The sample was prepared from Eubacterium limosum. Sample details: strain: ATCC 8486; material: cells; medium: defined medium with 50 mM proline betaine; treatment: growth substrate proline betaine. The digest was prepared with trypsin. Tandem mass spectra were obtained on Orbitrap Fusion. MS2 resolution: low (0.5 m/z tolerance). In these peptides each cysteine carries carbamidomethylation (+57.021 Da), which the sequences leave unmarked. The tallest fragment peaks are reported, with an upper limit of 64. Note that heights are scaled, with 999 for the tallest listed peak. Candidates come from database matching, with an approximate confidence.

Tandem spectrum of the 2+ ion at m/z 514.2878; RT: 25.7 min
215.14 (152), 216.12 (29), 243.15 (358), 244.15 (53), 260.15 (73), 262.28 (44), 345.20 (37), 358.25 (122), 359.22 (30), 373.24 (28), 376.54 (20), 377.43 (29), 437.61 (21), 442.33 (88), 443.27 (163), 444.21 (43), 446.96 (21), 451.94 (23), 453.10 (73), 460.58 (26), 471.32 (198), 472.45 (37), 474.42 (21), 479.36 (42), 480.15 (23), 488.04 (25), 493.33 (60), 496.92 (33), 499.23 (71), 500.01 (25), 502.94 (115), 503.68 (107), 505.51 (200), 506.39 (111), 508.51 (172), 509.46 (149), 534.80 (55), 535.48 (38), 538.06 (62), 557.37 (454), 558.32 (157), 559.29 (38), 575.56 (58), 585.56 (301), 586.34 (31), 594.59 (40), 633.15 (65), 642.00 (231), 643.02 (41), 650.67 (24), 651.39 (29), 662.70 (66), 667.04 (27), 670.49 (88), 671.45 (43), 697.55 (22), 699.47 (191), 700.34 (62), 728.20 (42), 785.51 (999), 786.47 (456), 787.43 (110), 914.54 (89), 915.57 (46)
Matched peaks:
| m/z | ion |
|---|---|
| 557.37 | y5 |
| 670.49 | y6 +I |
| 785.51 | y7 +D |
| 914.54 | y8 +E |
| 243.15 | b2 +IE |
| 358.25 | b3 +D |
| 471.32 | b4 +I |
| 697.55 | b6 +PE |
| 442.33 | y4-H2O |
| 215.14 | a2 |
| 443.27 | y4-NH3 or a4 |
| 505.51 | precursor-H2O++ |
| 359.22 | b3 isotope |
| 472.45 | b4 isotope |
| 558.32 | y5 isotope |
| 671.45 | y6 isotope |
| 786.47 | y7 isotope |
| 915.57 | y8 isotope |
Best match: IEDIPELAK (prob. 0.99)
Chemical formula: C46H78N10O16
Calculated mass: 1026.5597 Da
Error: +1.3 ppm
Bond coverage: 5 of 8
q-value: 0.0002